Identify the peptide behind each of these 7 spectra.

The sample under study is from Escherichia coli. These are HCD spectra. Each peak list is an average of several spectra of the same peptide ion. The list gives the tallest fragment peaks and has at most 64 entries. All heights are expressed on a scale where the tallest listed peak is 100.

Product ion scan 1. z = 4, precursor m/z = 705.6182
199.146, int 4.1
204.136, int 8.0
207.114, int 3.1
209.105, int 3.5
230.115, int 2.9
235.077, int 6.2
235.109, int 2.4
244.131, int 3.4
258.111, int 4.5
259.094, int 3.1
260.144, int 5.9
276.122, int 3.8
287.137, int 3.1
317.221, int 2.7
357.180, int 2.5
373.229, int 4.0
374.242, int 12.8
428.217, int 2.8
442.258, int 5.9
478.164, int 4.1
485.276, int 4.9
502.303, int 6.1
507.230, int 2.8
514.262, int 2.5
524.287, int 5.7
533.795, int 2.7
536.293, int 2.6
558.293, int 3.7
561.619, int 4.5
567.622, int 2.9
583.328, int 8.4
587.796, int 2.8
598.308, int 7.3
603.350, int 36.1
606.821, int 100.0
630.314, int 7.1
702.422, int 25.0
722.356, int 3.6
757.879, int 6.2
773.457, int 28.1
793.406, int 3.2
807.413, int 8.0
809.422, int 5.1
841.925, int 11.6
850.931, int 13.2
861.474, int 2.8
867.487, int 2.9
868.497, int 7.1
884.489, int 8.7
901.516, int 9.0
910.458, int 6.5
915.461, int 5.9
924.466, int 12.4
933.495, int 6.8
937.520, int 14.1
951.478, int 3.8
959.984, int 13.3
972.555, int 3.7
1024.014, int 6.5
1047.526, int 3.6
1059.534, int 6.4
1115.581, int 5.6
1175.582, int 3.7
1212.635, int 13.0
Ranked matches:
* MKLYNLKDHNEQVSFAQAVTQGLGK | 99%
Explained intensity: 52%; Organism: Escherichia coli
Interpreted peaks:
199.146, int 4.1 = n/a
204.136, int 8.0 = y2
207.114, int 3.1 = int SF-CO
209.105, int 3.5 = n/a
230.115, int 2.9 = int TQ
235.077, int 6.2 = n/a
235.109, int 2.4 = int SF
244.131, int 3.4 = int KD
258.111, int 4.5 = int EQ
259.094, int 3.1 = n/a
260.144, int 5.9 = b2
276.122, int 3.8 = n/a
287.137, int 3.1 = int TQG
317.221, int 2.7 = y3
357.180, int 2.5 = int EQV
373.229, int 4.0 = b3
374.242, int 12.8 = y4
428.217, int 2.8 = n/a
442.258, int 5.9 = y9-H2O 2+
478.164, int 4.1 = n/a
485.276, int 4.9 = y5-NH3
502.303, int 6.1 = y5
507.230, int 2.8 = n/a
514.262, int 2.5 = n/a
524.287, int 5.7 = n/a
533.795, int 2.7 = n/a
536.293, int 2.6 = b4
558.293, int 3.7 = n/a
561.619, int 4.5 = n/a
567.622, int 2.9 = b14 3+
583.328, int 8.4 = n/a
587.796, int 2.8 = n/a
598.308, int 7.3 = n/a
603.350, int 36.1 = y6
606.821, int 100.0 = n/a
630.314, int 7.1 = n/a
702.422, int 25.0 = y7
722.356, int 3.6 = n/a
757.879, int 6.2 = b12 2+
773.457, int 28.1 = y8
793.406, int 3.2 = n/a
807.413, int 8.0 = b13 2+
809.422, int 5.1 = n/a
841.925, int 11.6 = b14-H2O 2+
850.931, int 13.2 = b14 2+
861.474, int 2.8 = n/a
867.487, int 2.9 = n/a
868.497, int 7.1 = n/a
884.489, int 8.7 = y9-NH3
901.516, int 9.0 = y9
910.458, int 6.5 = n/a
915.461, int 5.9 = b15-H2O 2+
924.466, int 12.4 = b15 2+
933.495, int 6.8 = n/a
937.520, int 14.1 = n/a
951.478, int 3.8 = b16-NH3 2+
959.984, int 13.3 = b16 2+
972.555, int 3.7 = y10
1024.014, int 6.5 = b17 2+
1047.526, int 3.6 = n/a
1059.534, int 6.4 = b18 2+
1115.581, int 5.6 = n/a
1175.582, int 3.7 = n/a
1212.635, int 13.0 = n/a

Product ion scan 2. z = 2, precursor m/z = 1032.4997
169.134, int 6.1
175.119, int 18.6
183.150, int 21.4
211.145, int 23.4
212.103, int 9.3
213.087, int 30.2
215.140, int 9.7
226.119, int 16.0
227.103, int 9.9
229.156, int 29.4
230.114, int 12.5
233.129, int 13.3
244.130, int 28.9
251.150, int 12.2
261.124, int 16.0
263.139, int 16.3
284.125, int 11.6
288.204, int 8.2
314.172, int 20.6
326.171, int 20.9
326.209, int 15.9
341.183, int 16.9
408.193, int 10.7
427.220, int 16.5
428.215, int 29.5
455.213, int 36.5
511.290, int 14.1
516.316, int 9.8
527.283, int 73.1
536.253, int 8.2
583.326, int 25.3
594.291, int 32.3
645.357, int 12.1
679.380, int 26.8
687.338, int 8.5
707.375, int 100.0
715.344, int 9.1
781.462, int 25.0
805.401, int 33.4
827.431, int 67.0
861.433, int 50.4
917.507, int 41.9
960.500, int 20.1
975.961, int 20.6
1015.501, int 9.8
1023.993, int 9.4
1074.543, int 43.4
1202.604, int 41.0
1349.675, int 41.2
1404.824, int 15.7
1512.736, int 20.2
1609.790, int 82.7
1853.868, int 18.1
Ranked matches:
* LPDEPYFQNVSEEEVLR | 99%
Explained intensity: 48%
Interpreted peaks:
169.134, int 6.1 = n/a
175.119, int 18.6 = y1
183.150, int 21.4 = a2
211.145, int 23.4 = b2
212.103, int 9.3 = n/a
213.087, int 30.2 = int PD
215.140, int 9.7 = n/a
226.119, int 16.0 = n/a
227.103, int 9.9 = int EP
229.156, int 29.4 = n/a
230.114, int 12.5 = n/a
233.129, int 13.3 = int PY-CO
244.130, int 28.9 = n/a
251.150, int 12.2 = n/a
261.124, int 16.0 = int PY
263.139, int 16.3 = n/a
284.125, int 11.6 = n/a
288.204, int 8.2 = y2
314.172, int 20.6 = n/a
326.171, int 20.9 = b3
326.209, int 15.9 = n/a
341.183, int 16.9 = n/a
408.193, int 10.7 = int PYF
427.220, int 16.5 = a4
428.215, int 29.5 = n/a
455.213, int 36.5 = b4
511.290, int 14.1 = n/a
516.316, int 9.8 = y4
527.283, int 73.1 = n/a
536.253, int 8.2 = int PYFQ
583.326, int 25.3 = n/a
594.291, int 32.3 = n/a
645.357, int 12.1 = y5
679.380, int 26.8 = n/a
687.338, int 8.5 = n/a
707.375, int 100.0 = n/a
715.344, int 9.1 = n/a
781.462, int 25.0 = n/a
805.401, int 33.4 = y13 2+
827.431, int 67.0 = n/a
861.433, int 50.4 = y7
917.507, int 41.9 = n/a
960.500, int 20.1 = y8
975.961, int 20.6 = y16 2+
1015.501, int 9.8 = n/a
1023.993, int 9.4 = precursor-NH3 2+
1074.543, int 43.4 = y9
1202.604, int 41.0 = y10
1349.675, int 41.2 = y11
1404.824, int 15.7 = n/a
1512.736, int 20.2 = y12
1609.790, int 82.7 = y13
1853.868, int 18.1 = y15

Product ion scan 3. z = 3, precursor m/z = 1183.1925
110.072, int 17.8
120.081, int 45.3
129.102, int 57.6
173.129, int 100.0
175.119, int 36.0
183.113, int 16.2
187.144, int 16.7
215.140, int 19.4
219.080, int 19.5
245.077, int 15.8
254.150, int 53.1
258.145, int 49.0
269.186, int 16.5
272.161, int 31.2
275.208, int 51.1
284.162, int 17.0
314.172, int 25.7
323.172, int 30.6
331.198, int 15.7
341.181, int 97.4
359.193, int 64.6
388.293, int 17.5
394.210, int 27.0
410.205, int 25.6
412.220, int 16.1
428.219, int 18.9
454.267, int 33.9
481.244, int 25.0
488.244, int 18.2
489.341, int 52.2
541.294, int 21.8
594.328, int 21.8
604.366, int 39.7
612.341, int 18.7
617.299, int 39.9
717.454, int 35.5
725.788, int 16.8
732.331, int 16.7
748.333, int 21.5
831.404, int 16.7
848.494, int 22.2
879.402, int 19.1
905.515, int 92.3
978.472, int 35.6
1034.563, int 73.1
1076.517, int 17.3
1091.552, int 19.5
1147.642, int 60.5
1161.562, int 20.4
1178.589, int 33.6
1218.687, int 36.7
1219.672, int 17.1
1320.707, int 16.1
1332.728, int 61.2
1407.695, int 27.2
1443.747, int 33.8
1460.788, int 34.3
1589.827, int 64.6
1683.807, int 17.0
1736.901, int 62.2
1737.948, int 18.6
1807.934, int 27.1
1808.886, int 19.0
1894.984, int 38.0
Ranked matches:
* M(+15.99)AEEFGLHGGM(+15.99)EVTDEVFESAASIVFDQAENR | 90%
Explained intensity: 16%; Organism: Escherichia coli
Interpreted peaks:
110.072, int 17.8 = Imm-H
120.081, int 45.3 = Imm-F
129.102, int 57.6 = n/a
173.129, int 100.0 = n/a
175.119, int 36.0 = y1
183.113, int 16.2 = n/a
187.144, int 16.7 = n/a
215.140, int 19.4 = n/a
219.080, int 19.5 = b2
245.077, int 15.8 = n/a
254.150, int 53.1 = n/a
258.145, int 49.0 = n/a
269.186, int 16.5 = n/a
272.161, int 31.2 = n/a
275.208, int 51.1 = n/a
284.162, int 17.0 = n/a
314.172, int 25.7 = n/a
323.172, int 30.6 = n/a
331.198, int 15.7 = n/a
341.181, int 97.4 = n/a
359.193, int 64.6 = n/a
388.293, int 17.5 = n/a
394.210, int 27.0 = n/a
410.205, int 25.6 = n/a
412.220, int 16.1 = n/a
428.219, int 18.9 = n/a
454.267, int 33.9 = n/a
481.244, int 25.0 = n/a
488.244, int 18.2 = n/a
489.341, int 52.2 = n/a
541.294, int 21.8 = n/a
594.328, int 21.8 = n/a
604.366, int 39.7 = n/a
612.341, int 18.7 = n/a
617.299, int 39.9 = y5
717.454, int 35.5 = n/a
725.788, int 16.8 = n/a
732.331, int 16.7 = y6
748.333, int 21.5 = n/a
831.404, int 16.7 = n/a
848.494, int 22.2 = n/a
879.402, int 19.1 = y7
905.515, int 92.3 = n/a
978.472, int 35.6 = y8
1034.563, int 73.1 = n/a
1076.517, int 17.3 = n/a
1091.552, int 19.5 = y9
1147.642, int 60.5 = n/a
1161.562, int 20.4 = y10-NH3
1178.589, int 33.6 = y10
1218.687, int 36.7 = n/a
1219.672, int 17.1 = n/a
1320.707, int 16.1 = n/a
1332.728, int 61.2 = n/a
1407.695, int 27.2 = y13
1443.747, int 33.8 = n/a
1460.788, int 34.3 = n/a
1589.827, int 64.6 = n/a
1683.807, int 17.0 = y15
1736.901, int 62.2 = n/a
1737.948, int 18.6 = n/a
1807.934, int 27.1 = n/a
1808.886, int 19.0 = n/a
1894.984, int 38.0 = n/a

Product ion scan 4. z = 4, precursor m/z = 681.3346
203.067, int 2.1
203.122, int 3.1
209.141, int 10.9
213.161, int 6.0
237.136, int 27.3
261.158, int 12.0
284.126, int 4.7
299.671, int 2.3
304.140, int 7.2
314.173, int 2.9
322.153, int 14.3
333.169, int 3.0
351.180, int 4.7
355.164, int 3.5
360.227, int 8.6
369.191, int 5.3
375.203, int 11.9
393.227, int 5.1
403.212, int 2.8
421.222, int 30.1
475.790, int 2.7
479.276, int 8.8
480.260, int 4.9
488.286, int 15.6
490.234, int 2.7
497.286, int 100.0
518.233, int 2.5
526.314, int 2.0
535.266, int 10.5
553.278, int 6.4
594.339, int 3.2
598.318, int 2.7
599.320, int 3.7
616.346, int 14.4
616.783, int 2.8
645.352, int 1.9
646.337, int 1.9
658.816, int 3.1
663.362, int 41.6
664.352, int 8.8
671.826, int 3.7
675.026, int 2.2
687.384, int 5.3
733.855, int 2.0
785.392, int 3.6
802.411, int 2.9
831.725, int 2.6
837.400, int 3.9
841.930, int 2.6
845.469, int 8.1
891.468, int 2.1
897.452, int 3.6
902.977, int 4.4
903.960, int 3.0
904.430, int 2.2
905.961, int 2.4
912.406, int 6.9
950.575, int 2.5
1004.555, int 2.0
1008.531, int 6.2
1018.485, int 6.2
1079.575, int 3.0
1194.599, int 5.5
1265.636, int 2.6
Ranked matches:
* LVSDEVGKNLYKESDENDAQIAER | 90%
Explained intensity: 15%; Organism: Escherichia coli
Interpreted peaks:
203.067, int 2.1 = n/a
203.122, int 3.1 = n/a
209.141, int 10.9 = n/a
213.161, int 6.0 = b2
237.136, int 27.3 = n/a
261.158, int 12.0 = n/a
284.126, int 4.7 = n/a
299.671, int 2.3 = y5-H2O 2+
304.140, int 7.2 = n/a
314.173, int 2.9 = n/a
322.153, int 14.3 = n/a
333.169, int 3.0 = n/a
351.180, int 4.7 = n/a
355.164, int 3.5 = n/a
360.227, int 8.6 = n/a
369.191, int 5.3 = n/a
375.203, int 11.9 = y3
393.227, int 5.1 = n/a
403.212, int 2.8 = n/a
421.222, int 30.1 = n/a
475.790, int 2.7 = n/a
479.276, int 8.8 = n/a
480.260, int 4.9 = n/a
488.286, int 15.6 = y4
490.234, int 2.7 = n/a
497.286, int 100.0 = n/a
518.233, int 2.5 = n/a
526.314, int 2.0 = n/a
535.266, int 10.5 = n/a
553.278, int 6.4 = n/a
594.339, int 3.2 = n/a
598.318, int 2.7 = n/a
599.320, int 3.7 = y5-NH3
616.346, int 14.4 = y5
616.783, int 2.8 = n/a
645.352, int 1.9 = n/a
646.337, int 1.9 = n/a
658.816, int 3.1 = n/a
663.362, int 41.6 = n/a
664.352, int 8.8 = n/a
671.826, int 3.7 = n/a
675.026, int 2.2 = n/a
687.384, int 5.3 = y6
733.855, int 2.0 = n/a
785.392, int 3.6 = y7-NH3
802.411, int 2.9 = y7
831.725, int 2.6 = n/a
837.400, int 3.9 = y22 3+
841.930, int 2.6 = n/a
845.469, int 8.1 = n/a
891.468, int 2.1 = n/a
897.452, int 3.6 = n/a
902.977, int 4.4 = n/a
903.960, int 3.0 = n/a
904.430, int 2.2 = n/a
905.961, int 2.4 = n/a
912.406, int 6.9 = n/a
950.575, int 2.5 = n/a
1004.555, int 2.0 = n/a
1008.531, int 6.2 = n/a
1018.485, int 6.2 = b18 2+
1079.575, int 3.0 = n/a
1194.599, int 5.5 = n/a
1265.636, int 2.6 = n/a

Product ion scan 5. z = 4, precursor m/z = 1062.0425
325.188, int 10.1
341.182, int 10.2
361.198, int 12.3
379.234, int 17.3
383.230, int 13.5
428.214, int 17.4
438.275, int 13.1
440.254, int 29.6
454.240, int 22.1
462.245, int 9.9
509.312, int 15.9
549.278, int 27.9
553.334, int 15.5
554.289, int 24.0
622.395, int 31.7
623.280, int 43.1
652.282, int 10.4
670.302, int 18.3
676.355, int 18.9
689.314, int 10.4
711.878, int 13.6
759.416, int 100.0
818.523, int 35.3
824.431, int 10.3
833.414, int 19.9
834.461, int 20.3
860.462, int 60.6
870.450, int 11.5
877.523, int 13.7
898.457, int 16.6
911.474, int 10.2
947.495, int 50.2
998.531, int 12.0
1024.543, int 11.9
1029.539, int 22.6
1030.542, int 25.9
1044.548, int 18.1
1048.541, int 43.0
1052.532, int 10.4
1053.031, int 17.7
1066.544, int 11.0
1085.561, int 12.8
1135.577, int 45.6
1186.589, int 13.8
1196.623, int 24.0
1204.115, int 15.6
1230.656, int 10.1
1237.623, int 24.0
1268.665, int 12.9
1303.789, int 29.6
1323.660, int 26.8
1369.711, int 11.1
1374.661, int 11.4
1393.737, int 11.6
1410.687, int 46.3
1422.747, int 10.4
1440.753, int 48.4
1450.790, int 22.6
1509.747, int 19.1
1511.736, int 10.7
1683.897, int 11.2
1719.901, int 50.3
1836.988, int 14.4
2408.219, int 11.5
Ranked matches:
* MLPN(+0.98)N(+0.98)KPTATTVTAPVTVPTASTTEPIVSSTSTSTPISTWR | 90%
Explained intensity: 40%
Interpreted peaks:
325.188, int 10.1 = n/a
341.182, int 10.2 = int N(+0.98)KP
361.198, int 12.3 = y2
379.234, int 17.3 = n/a
383.230, int 13.5 = n/a
428.214, int 17.4 = n/a
438.275, int 13.1 = n/a
440.254, int 29.6 = n/a
454.240, int 22.1 = n/a
462.245, int 9.9 = y3
509.312, int 15.9 = n/a
549.278, int 27.9 = y4
553.334, int 15.5 = n/a
554.289, int 24.0 = n/a
622.395, int 31.7 = n/a
623.280, int 43.1 = n/a
652.282, int 10.4 = n/a
670.302, int 18.3 = n/a
676.355, int 18.9 = n/a
689.314, int 10.4 = n/a
711.878, int 13.6 = n/a
759.416, int 100.0 = y6
818.523, int 35.3 = n/a
824.431, int 10.3 = n/a
833.414, int 19.9 = n/a
834.461, int 20.3 = n/a
860.462, int 60.6 = y7
870.450, int 11.5 = b17 2+
877.523, int 13.7 = n/a
898.457, int 16.6 = n/a
911.474, int 10.2 = b18-NH3 2+
947.495, int 50.2 = y8
998.531, int 12.0 = n/a
1024.543, int 11.9 = n/a
1029.539, int 22.6 = n/a
1030.542, int 25.9 = y9-H2O
1044.548, int 18.1 = n/a
1048.541, int 43.0 = y9
1052.532, int 10.4 = n/a
1053.031, int 17.7 = n/a
1066.544, int 11.0 = n/a
1085.561, int 12.8 = n/a
1135.577, int 45.6 = y10
1186.589, int 13.8 = n/a
1196.623, int 24.0 = n/a
1204.115, int 15.6 = y23 2+
1230.656, int 10.1 = n/a
1237.623, int 24.0 = n/a
1268.665, int 12.9 = n/a
1303.789, int 29.6 = n/a
1323.660, int 26.8 = y12
1369.711, int 11.1 = n/a
1374.661, int 11.4 = n/a
1393.737, int 11.6 = n/a
1410.687, int 46.3 = y13
1422.747, int 10.4 = n/a
1440.753, int 48.4 = n/a
1450.790, int 22.6 = n/a
1509.747, int 19.1 = y14
1511.736, int 10.7 = n/a
1683.897, int 11.2 = n/a
1719.901, int 50.3 = y16
1836.988, int 14.4 = n/a
2408.219, int 11.5 = n/a

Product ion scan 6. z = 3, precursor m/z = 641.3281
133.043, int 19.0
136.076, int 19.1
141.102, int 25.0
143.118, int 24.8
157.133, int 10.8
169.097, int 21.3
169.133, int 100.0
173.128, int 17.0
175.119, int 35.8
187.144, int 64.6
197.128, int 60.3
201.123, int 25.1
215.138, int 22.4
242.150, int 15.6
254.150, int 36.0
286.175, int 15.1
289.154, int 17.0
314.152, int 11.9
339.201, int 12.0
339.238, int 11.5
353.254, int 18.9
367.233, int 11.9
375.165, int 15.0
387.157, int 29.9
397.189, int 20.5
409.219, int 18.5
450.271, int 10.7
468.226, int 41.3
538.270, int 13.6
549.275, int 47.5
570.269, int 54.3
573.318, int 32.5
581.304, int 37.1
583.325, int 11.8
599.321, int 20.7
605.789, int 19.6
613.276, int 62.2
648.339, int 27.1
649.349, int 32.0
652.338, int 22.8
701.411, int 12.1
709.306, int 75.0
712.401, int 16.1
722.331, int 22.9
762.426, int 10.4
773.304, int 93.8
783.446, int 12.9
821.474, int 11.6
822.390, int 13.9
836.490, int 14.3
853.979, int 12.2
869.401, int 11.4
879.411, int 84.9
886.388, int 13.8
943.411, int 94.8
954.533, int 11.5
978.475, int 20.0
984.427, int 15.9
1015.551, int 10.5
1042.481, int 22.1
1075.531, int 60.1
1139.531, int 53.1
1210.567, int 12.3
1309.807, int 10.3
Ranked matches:
* LSMPVALAPVGLC(+57.02)GM(+15.99)YAR | 99%
Explained intensity: 56%; Organism: Escherichia coli
Interpreted peaks:
133.043, int 19.0 = Imm-C(cam)
136.076, int 19.1 = Imm-Y
141.102, int 25.0 = n/a
143.118, int 24.8 = n/a
157.133, int 10.8 = n/a
169.097, int 21.3 = n/a
169.133, int 100.0 = n/a
173.128, int 17.0 = a2
175.119, int 35.8 = y1
187.144, int 64.6 = n/a
197.128, int 60.3 = n/a
201.123, int 25.1 = b2
215.138, int 22.4 = n/a
242.150, int 15.6 = n/a
254.150, int 36.0 = int PVG
286.175, int 15.1 = n/a
289.154, int 17.0 = n/a
314.152, int 11.9 = b3-H2O
339.201, int 12.0 = n/a
339.238, int 11.5 = n/a
353.254, int 18.9 = n/a
367.233, int 11.9 = int PVGL
375.165, int 15.0 = n/a
387.157, int 29.9 = y6 2+
397.189, int 20.5 = n/a
409.219, int 18.5 = y3
450.271, int 10.7 = n/a
468.226, int 41.3 = n/a
538.270, int 13.6 = y10-CH4SO 2+
549.275, int 47.5 = y5-CH4SO
570.269, int 54.3 = y10 2+
573.318, int 32.5 = n/a
581.304, int 37.1 = n/a
583.325, int 11.8 = n/a
599.321, int 20.7 = b6
605.789, int 19.6 = y11 2+
613.276, int 62.2 = y5
648.339, int 27.1 = n/a
649.349, int 32.0 = n/a
652.338, int 22.8 = n/a
701.411, int 12.1 = n/a
709.306, int 75.0 = y6-CH4SO
712.401, int 16.1 = b7
722.331, int 22.9 = n/a
762.426, int 10.4 = n/a
773.304, int 93.8 = y6
783.446, int 12.9 = b8
821.474, int 11.6 = n/a
822.390, int 13.9 = y7-CH4SO
836.490, int 14.3 = n/a
853.979, int 12.2 = n/a
869.401, int 11.4 = n/a
879.411, int 84.9 = y8-CH4SO
886.388, int 13.8 = y7
943.411, int 94.8 = y8
954.533, int 11.5 = n/a
978.475, int 20.0 = y9-CH4SO
984.427, int 15.9 = n/a
1015.551, int 10.5 = n/a
1042.481, int 22.1 = y9
1075.531, int 60.1 = y10-CH4SO
1139.531, int 53.1 = y10
1210.567, int 12.3 = y11
1309.807, int 10.3 = n/a

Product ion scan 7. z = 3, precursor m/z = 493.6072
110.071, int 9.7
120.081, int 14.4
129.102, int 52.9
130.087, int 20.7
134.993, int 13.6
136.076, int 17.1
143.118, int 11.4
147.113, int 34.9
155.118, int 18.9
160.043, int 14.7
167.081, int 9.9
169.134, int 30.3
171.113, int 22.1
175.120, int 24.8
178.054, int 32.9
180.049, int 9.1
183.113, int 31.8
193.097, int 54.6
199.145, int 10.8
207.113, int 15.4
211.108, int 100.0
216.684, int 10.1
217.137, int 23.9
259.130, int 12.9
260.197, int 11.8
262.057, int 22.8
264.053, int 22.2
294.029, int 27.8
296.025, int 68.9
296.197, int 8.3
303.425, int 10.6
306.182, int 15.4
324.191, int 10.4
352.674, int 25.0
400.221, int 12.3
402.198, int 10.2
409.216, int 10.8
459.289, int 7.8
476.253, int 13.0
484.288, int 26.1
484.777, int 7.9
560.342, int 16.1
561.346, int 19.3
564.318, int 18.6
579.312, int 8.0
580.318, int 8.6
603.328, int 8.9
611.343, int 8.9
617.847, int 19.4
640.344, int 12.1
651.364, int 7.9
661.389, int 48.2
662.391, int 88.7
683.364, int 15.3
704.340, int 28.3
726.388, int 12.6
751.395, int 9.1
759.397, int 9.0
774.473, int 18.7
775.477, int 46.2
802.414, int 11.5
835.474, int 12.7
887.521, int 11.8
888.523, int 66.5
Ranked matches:
* LMGDKVSAIAAM(+15.99)KK | 90%
Explained intensity: 16%; Organism: Escherichia coli
Interpreted peaks:
110.071, int 9.7 = n/a
120.081, int 14.4 = n/a
129.102, int 52.9 = y1-H2O
130.087, int 20.7 = y1-NH3
134.993, int 13.6 = n/a
136.076, int 17.1 = n/a
143.118, int 11.4 = n/a
147.113, int 34.9 = y1
155.118, int 18.9 = n/a
160.043, int 14.7 = n/a
167.081, int 9.9 = n/a
169.134, int 30.3 = n/a
171.113, int 22.1 = n/a
175.120, int 24.8 = n/a
178.054, int 32.9 = n/a
180.049, int 9.1 = n/a
183.113, int 31.8 = n/a
193.097, int 54.6 = n/a
199.145, int 10.8 = n/a
207.113, int 15.4 = n/a
211.108, int 100.0 = n/a
216.684, int 10.1 = n/a
217.137, int 23.9 = a2
259.130, int 12.9 = n/a
260.197, int 11.8 = n/a
262.057, int 22.8 = n/a
264.053, int 22.2 = n/a
294.029, int 27.8 = n/a
296.025, int 68.9 = n/a
296.197, int 8.3 = n/a
303.425, int 10.6 = n/a
306.182, int 15.4 = n/a
324.191, int 10.4 = n/a
352.674, int 25.0 = n/a
400.221, int 12.3 = n/a
402.198, int 10.2 = n/a
409.216, int 10.8 = n/a
459.289, int 7.8 = n/a
476.253, int 13.0 = y4-NH3
484.288, int 26.1 = n/a
484.777, int 7.9 = n/a
560.342, int 16.1 = n/a
561.346, int 19.3 = n/a
564.318, int 18.6 = y5
579.312, int 8.0 = n/a
580.318, int 8.6 = n/a
603.328, int 8.9 = n/a
611.343, int 8.9 = n/a
617.847, int 19.4 = y12 2+
640.344, int 12.1 = n/a
651.364, int 7.9 = y13-CH4SO 2+
661.389, int 48.2 = n/a
662.391, int 88.7 = n/a
683.364, int 15.3 = y13 2+
704.340, int 28.3 = n/a
726.388, int 12.6 = n/a
751.395, int 9.1 = n/a
759.397, int 9.0 = n/a
774.473, int 18.7 = n/a
775.477, int 46.2 = n/a
802.414, int 11.5 = b8
835.474, int 12.7 = y8
887.521, int 11.8 = n/a
888.523, int 66.5 = n/a